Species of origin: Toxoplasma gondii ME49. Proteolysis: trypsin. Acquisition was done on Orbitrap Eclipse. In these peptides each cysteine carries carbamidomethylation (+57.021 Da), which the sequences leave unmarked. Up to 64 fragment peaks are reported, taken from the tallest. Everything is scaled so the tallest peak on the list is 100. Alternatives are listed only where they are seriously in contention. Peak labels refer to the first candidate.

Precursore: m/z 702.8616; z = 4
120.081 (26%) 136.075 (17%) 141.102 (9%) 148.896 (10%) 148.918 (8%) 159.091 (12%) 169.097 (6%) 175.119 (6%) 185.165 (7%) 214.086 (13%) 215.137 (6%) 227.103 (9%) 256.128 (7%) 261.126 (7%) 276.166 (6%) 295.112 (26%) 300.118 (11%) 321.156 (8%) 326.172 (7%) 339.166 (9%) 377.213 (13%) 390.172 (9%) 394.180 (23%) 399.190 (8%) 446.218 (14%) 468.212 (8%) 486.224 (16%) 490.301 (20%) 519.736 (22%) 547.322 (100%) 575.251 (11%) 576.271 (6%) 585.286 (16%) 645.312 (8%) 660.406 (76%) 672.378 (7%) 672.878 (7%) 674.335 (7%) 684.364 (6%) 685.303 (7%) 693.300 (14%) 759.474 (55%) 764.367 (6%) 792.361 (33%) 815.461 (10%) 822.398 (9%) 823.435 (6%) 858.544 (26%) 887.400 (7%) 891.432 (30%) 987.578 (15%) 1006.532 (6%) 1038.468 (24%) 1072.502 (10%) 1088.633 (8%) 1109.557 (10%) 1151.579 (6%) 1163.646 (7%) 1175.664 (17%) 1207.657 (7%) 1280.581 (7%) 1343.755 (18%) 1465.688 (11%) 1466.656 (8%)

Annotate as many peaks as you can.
[(175.119, "y1"), (276.166, "y2"), (377.213, "y3"), (490.301, "y4"), (547.322, "y5"), (660.406, "y6"), (759.474, "y7"), (858.544, "y8"), (987.578, "y9"), (1088.633, "y10"), (1175.664, "y11"), (1343.755, "y13"), (672.378, "y13²⁺"), (295.112, "b2"), (394.180, "b3"), (693.300, "b6"), (792.361, "b7"), (891.432, "b8"), (1038.468, "b9"), (1280.581, "b11"), (1465.688, "b13"), (764.367, "a7"), (141.102, "internal-PA-CO"), (169.097, "internal-PA"), (215.137, "internal-LT"), (256.128, "internal-PAS"), (261.126, "internal-M[Oxidation]L"), (300.118, "internal-PSD"), (390.172, "internal-M[Oxidation]LE"), (399.190, "internal-VPSD"), (486.224, "internal-PASTE"), (585.286, "internal-PASTEV"), (120.081, "imm F"), (672.878, "y13²⁺+i")]

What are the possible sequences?
FM[Oxidation]VPSDVVM[Oxidation]LEGQPASTEVVIGLTTR (99%)

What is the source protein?
Serine/threonine-protein kinase ROP18 (ROP18, Q2PAY2), residues 322 to 347.

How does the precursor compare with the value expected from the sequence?
The deviation from the calculated m/z of 702.8594 is +3.1 ppm.